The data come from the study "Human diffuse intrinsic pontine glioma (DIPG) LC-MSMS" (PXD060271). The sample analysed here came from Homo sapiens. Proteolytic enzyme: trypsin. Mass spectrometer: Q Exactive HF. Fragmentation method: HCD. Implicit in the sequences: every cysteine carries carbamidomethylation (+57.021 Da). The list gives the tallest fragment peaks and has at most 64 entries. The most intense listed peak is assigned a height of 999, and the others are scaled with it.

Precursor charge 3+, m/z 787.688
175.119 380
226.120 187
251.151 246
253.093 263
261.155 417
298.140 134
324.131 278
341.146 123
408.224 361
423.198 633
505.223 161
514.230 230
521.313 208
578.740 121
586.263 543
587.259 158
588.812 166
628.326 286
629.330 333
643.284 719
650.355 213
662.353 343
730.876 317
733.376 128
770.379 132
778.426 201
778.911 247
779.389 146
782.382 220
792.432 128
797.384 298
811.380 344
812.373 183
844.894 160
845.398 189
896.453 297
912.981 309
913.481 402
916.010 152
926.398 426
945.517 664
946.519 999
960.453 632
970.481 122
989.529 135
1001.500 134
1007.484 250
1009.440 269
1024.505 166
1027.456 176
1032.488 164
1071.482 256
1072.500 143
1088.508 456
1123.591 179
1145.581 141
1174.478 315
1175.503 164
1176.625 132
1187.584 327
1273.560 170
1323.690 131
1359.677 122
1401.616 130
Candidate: HDAVYGPADTM(+15.99)VQYM(+15.99)ELFNK [confident]
Mods: oxidation on M11 and oxidation on M15
Intensity explained: 52%
Bonds covered: 16 of 19
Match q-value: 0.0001
Species: Homo sapiens
Precursor neutral mass: 2360.042 Da
Fragment annotation: 261.155 (y2), 408.224 (y3), 521.313 (y4), 650.355 (y5), 797.384 (y6), 960.453 (y7), 1088.508 (y8), 1187.584 (y9), 253.093 (b2), 324.131 (b3), 423.198 (b4), 586.263 (b5), 643.284 (b6), 811.380 (b8), 926.398 (b9), 1027.456 (b10), 514.230 (b10(2+)), 1174.478 (b11), 1273.560 (b12), 1401.616 (b13), 779.389 (y6-H2O), 896.453 (y7-CH4SO), 1024.505 (y8-CH4SO), 1071.482 (y8-NH3), 1009.440 (b10-H2O), 505.223 (b10-H2O(2+)), 578.740 (b11-H2O(2+)), 226.120 (int GPA), 341.146 (int GPAD)